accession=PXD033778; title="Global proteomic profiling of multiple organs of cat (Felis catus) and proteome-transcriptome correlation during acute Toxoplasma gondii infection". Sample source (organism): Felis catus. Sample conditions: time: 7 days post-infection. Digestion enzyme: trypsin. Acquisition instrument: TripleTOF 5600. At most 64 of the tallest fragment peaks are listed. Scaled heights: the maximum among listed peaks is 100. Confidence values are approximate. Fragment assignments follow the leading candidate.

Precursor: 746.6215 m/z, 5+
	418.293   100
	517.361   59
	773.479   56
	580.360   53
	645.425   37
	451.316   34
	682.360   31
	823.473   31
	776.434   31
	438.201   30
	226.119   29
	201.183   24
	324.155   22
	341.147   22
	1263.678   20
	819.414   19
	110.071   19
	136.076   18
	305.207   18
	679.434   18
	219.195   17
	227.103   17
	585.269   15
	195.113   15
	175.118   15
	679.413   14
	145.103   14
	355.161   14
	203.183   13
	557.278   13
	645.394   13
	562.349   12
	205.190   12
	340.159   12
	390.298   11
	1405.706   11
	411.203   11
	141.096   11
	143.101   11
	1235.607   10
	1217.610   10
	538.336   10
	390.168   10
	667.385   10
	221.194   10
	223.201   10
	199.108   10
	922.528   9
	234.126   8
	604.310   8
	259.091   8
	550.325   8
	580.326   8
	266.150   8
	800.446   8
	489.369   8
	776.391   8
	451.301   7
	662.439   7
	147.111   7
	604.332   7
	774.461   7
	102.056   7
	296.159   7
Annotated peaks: imm E = 102.056 | internal PPE = 324.155 | internal PQN = 340.159 | a1 = 390.298 | b1 = 418.293 | y1 = 451.316 | a2 = 489.369 | b2 = 517.361 | y2-18 = 562.349 | y2 = 580.360 | b3 = 645.425 | y3 = 679.434 | b4 = 773.479 | y5-18 = 922.528 | y8 = 1263.678
Matches:
  [iTRAQ8plex]-LVQQPQNASTFINRPALGILPPENFVEK[iTRAQ8plex]: 0.90
Formula: C156[13C]14H274N44[15N]2O47
Mass error: -4.4 ppm
Share of listed intensity explained: 40%
Bonds covered: 8 of 27
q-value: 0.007
Protein's organism: Felis catus
Residues the ladder does not order: P5-L20, P21-F25